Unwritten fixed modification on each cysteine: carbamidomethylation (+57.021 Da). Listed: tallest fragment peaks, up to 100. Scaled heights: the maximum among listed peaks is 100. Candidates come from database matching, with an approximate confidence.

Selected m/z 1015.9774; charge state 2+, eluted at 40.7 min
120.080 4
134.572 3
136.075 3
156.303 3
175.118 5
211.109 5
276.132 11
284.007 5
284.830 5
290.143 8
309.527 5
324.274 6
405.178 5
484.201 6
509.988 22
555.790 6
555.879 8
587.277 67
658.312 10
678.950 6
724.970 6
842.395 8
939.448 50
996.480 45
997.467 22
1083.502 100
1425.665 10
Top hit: AFGLTDDQVSGPPSAPAEDR via the M+1 peak
Certainty: highly likely
Chemical formula: C86H132N24O33
Calculated monoisotopic mass: 2028.9389 Da
Source protein: Protein TFG (TFG, Q92734)
Position in protein: 184-203
Organism: Homo sapiens
Observed mass: 2029.940 Da (M+1 peak)
Fragment assignments: 120.080 immonium F | 175.118 y1 | 276.132 b3 | 290.143 y2 | 587.277 y5 | 658.312 y6 | 842.395 y8 | 939.448 y9 | 996.480 y10 | 1083.502 y11 | 1425.665 y14

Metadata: The sample comes from Homo sapiens. The fragments were produced by HCD.